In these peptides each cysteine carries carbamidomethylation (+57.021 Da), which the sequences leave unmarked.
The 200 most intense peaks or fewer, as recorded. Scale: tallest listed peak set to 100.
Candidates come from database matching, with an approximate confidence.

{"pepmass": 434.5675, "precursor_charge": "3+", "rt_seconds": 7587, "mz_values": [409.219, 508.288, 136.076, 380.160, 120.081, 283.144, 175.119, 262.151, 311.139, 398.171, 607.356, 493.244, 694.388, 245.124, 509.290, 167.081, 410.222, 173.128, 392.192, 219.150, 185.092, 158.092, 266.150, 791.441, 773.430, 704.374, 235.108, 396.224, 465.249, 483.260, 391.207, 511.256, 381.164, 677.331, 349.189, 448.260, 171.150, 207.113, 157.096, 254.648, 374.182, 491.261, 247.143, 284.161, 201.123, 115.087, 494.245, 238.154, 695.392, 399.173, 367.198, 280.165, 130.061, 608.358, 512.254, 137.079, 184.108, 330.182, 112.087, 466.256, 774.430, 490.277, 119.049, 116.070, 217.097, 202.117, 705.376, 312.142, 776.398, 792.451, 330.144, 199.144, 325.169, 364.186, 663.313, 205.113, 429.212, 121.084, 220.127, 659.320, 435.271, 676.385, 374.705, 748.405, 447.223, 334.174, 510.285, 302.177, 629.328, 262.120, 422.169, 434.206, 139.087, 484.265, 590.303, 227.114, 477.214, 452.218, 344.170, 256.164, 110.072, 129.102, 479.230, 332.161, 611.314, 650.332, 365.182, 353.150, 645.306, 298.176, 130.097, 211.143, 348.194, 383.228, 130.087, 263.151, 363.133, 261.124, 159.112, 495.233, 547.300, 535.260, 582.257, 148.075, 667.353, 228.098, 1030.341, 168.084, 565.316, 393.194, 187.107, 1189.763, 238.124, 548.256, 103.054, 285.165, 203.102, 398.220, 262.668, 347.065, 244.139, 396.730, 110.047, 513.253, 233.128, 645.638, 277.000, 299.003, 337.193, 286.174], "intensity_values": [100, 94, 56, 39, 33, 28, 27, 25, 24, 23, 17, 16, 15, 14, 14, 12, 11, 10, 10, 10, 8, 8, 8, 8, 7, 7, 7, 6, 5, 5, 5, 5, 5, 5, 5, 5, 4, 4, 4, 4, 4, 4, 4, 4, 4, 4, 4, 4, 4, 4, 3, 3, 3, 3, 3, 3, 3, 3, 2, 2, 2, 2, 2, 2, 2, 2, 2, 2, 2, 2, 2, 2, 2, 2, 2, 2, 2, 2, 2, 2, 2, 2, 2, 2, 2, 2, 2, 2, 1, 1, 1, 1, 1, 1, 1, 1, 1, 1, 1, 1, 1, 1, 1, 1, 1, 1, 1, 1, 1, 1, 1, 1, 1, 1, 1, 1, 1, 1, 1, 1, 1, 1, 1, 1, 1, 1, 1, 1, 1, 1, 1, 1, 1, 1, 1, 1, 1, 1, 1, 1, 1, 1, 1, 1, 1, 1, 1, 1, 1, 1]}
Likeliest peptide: YFSLPSVVFSR
Confidence in the match: near certain, 99%
Elemental formula: C63H92N14O16 | Precursor mass error: -0.7 ppm | Matched intensity: 85% | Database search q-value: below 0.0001 | From protein: UDP-glucuronosyltransferase 1A7 (Ugt1a7, Q6ZQM8) | Residues: 161-171 | Taxon: Mus musculus | Stretches of unproven order: Y1-F2
Fragment ions: y1 = 175.119; y2 = 262.151; y3 = 409.219; y3++ = 205.113; y4 = 508.288; y4++ = 254.648; y5 = 607.356; y6 = 694.388; y7 = 791.441; y7++ = 396.224; y8+++ = 302.177; b2 = 311.139; b3 = 398.171; b4 = 511.256; y1-NH3 = 158.092; y2-H2O = 244.139; y2-NH3 = 245.124; y3-H2O = 391.207; y3-NH3 = 392.192; y4-H2O = 490.277; y4-NH3 = 491.261; y7-H2O = 773.430; b3-H2O = 380.160; b4-H2O = 493.244; b5-H2O = 590.303; b6-H2O = 677.331; b7-H2O = 776.398; a2 = 283.144; a4 = 483.260; internal-PS-CO = 157.096; internal-SV-CO = 159.112; internal-PS-H2O = 167.081; internal-VV-CO = 171.150; internal-SL-CO = 173.128; internal-PS = 185.092; internal-SV = 187.107; internal-VV = 199.144; internal-SL = 201.123; internal-FS-CO = 207.113; internal-LP = 211.143; internal-FS-H2O = 217.097; internal-VF-CO = 219.150; internal-FS = 235.108; internal-VF = 247.143; internal-PSV-H2O = 266.150; internal-SLP-H2O = 280.165; internal-PSV = 284.161; internal-SVV = 286.174; internal-SLP = 298.176; internal-FSL-H2O = 330.182; internal-VFS = 334.174; internal-FSL = 348.194; internal-PSVV = 383.228; immonium R-NH3 = 112.087; immonium F = 120.081; immonium Y = 136.076; immonium F iso1 = 121.084; immonium Y iso1 = 137.079; internal-PS-H2O iso1 = 168.084; internal-PSV iso1 = 285.165; b2 iso1 = 312.142; b3-H2O iso1 = 381.164; y3-NH3 iso1 = 393.194; y7++ iso1 = 396.730; b3 iso1 = 399.173; y3 iso1 = 410.222; a4 iso1 = 484.265; b4-H2O iso1 = 494.245; y4 iso1 = 509.290; y5 iso1 = 608.358; y6 iso1 = 695.392; y7-H2O iso1 = 774.430; y7 iso1 = 792.451

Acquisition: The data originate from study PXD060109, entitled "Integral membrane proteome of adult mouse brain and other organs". Species sampled: Mus musculus. Recorded for this sample: genotype: wild type; material: kidney; extract: integral membrane fraction (carbonate-extracted); time: adult. Digested with trypsin.